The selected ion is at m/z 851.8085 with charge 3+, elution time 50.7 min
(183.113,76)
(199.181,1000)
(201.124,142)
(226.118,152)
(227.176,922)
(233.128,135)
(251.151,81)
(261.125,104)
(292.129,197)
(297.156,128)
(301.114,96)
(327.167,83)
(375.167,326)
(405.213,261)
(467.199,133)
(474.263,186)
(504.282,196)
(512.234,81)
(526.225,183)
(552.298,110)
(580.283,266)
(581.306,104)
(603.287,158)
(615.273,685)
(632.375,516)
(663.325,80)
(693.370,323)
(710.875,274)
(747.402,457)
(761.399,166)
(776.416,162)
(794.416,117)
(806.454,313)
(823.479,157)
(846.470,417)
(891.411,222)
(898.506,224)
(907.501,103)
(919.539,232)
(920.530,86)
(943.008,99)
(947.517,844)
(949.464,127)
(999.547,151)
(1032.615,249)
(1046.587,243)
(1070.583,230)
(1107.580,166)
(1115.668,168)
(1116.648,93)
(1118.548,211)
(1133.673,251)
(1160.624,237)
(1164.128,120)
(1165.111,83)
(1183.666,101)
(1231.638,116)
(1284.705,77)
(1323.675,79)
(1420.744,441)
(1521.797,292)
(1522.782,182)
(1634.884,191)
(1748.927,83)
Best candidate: LLISGNAHLITPYNVTVDKVTER [70%] / LLISGNAHIITPYNVTVDKVTER [25%]
Leucine and isoleucine cannot be told apart here.
Identified fragments for the leading candidate: int. IS-18 (183.113); a2 (199.181); int. IS (201.124); b2 (227.176); int. PY-28 (233.128); int. HL (251.151); int. PY (261.125); int. PYN (375.167); y3 (405.213); y8^2 (474.263); y4 (504.282); y5 (632.375); y12^2 (710.875); y6 (747.402); y13^2 (761.399); y21^3 (776.416); b8 (806.454); y7 (846.470); b9 (919.539); y16^2 (943.008); y8 (947.517); b10 (1032.615); y9 (1046.587); y20^2 (1107.580); b11-18 (1115.668); b11-17 (1116.648); b11 (1133.673); y10 (1160.624); y21^2 (1164.128); y12 (1420.744); y13 (1521.797); y14 (1634.884)

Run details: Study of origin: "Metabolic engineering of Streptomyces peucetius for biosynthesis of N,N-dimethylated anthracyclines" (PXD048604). Sample: Streptomyces peucetius subsp. caesius. Digestion was done with trypsin. Instrument = Q Exactive HF; fragmentation = HCD.